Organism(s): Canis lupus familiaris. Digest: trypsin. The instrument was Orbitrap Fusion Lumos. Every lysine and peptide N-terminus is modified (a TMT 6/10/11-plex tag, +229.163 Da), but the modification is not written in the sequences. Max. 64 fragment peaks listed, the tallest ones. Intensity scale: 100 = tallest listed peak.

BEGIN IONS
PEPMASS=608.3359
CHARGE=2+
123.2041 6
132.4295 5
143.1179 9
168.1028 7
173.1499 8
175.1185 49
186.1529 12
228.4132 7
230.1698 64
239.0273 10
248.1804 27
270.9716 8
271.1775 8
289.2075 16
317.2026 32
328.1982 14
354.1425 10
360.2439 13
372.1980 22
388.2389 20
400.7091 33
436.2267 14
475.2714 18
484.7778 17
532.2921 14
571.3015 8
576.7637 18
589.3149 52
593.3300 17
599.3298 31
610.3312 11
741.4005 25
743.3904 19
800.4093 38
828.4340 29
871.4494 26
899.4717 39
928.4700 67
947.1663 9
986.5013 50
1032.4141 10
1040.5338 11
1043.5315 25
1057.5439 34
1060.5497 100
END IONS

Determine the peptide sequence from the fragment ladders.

The precursor m/z of 608.3359 at charge 2+ translates to a neutral mass of 1214.657 Da.

y fragments, read from the C-terminus, starting with one water and one proton (19.018):
y1 175.1185: +156.1007 = R
y 741.4005: +566.2820 = an unresolved gap
y 828.4340: +87.0335 = S
y 899.4717: +71.0377 = A
Delta (MH+ - last y): 316.19 = S with the terminal +229.16

The b ladder begins at 1.007 (a proton) and is read from the N-terminus:
b1 317.2026: +316.1953 = S with the terminal +229.16
b2 388.2389: +71.0363 = A
b3 475.2714: +87.0325 = S
b4 532.2921: +57.0207 = G
b5 589.3149: +57.0228 = G
b7 743.3904: +154.0755 = tentatively G + P, order unknown
b8 800.4093: +57.0189 = G
b9 871.4494: +71.0401 = A
b10 928.4700: +57.0206 = G
Last b ion to MH+ minus water: 269.18 = tentatively L/I + R, order unknown

Across the two ladders, b 928.4700 to the complement of y 175.1185: 113.08 = L/I

Together the steps give SASGG<gap 154.0755>GAGLR, with each open stretch written as its mass. Any L could be I.

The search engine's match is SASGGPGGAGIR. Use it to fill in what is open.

154.0755 Da is PG, whose residues add up to 154.074.
Its calculated mass is 1214.657 Da, and the precursor gives 1214.657.

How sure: 99%
Fragment annotation: {"928.4700": "b_10", "230.1698": "tag ion", "589.3149": "b_5", "175.1185": "y_1", "899.4717": "y_11", "800.4093": "b_8", "317.2026": "b_1", "599.3298": "p-H2O++", "828.4340": "y_10", "871.4494": "b_9", "741.4005": "y_9", "388.2389": "b_2", "743.3904": "b_7", "475.2714": "b_3", "289.2075": "a_1", "532.2921": "b_4", "328.1982": "y_3-NH3", "360.2439": "a_2", "610.3312": "y_7-NH3", "571.3015": "b_5-H2O", "271.1775": "y_2-NH3"}